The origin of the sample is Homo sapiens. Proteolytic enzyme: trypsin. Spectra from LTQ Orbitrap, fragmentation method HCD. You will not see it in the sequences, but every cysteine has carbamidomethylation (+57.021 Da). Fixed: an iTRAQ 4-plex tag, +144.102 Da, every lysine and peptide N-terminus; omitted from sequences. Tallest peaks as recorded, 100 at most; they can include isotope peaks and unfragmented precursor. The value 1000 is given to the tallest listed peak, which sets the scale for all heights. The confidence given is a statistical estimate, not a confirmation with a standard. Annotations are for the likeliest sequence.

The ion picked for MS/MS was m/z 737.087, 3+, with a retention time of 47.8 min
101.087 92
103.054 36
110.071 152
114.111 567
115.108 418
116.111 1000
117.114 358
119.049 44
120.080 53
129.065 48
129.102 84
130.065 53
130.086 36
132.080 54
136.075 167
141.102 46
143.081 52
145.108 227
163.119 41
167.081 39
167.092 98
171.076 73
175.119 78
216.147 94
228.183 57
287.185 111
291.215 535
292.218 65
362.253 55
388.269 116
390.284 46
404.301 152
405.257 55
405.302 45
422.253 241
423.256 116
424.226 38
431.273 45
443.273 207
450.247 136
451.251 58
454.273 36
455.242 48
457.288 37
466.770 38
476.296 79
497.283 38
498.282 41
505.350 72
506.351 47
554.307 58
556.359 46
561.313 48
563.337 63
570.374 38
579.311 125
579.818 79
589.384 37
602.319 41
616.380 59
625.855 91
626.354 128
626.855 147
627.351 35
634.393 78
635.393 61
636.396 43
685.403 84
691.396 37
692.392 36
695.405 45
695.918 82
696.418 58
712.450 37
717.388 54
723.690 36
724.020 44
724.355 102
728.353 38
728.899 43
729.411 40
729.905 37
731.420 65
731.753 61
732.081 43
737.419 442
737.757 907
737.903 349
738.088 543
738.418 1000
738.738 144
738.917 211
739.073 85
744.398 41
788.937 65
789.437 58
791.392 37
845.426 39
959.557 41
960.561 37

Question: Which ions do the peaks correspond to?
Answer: reporter 114.11, reporter 115.11, reporter 116.11, reporter 117.11, Y immonium 136.08, whole tag 145.11, b1 216.15, b2 287.19, y1 291.22, y1 13C 292.22, y2 404.30, y2 13C 405.30, a3 422.25, a3 13C 423.26, internal TGK 431.27, b3 450.25, b3 13C 451.25, y3 505.35, y3 13C 506.35, b4 563.34, y8^2+ 616.38, b9^2+ 625.86, b9^2+ 13C 626.35, b9^2+ 13C2 626.86, y4 634.39, y4 13C 635.39, y4 13C2 636.40, b5 691.40, precursor-17^3+ 731.42, precursor-17^3+ 13C 731.75, precursor-17^3+ 13C2 732.08, y7 959.56, y7 13C 960.56

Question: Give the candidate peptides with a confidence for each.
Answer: AAYLQETGKPLDETLK
How sure: 0.99
Other candidates: none found

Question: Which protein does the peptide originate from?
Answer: Annexin A1 (ANXA1, P04083), residues 82 to 97.

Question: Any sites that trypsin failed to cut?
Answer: Zero.

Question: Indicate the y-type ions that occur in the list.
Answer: y1, y2, y3, y4, y7 and y8.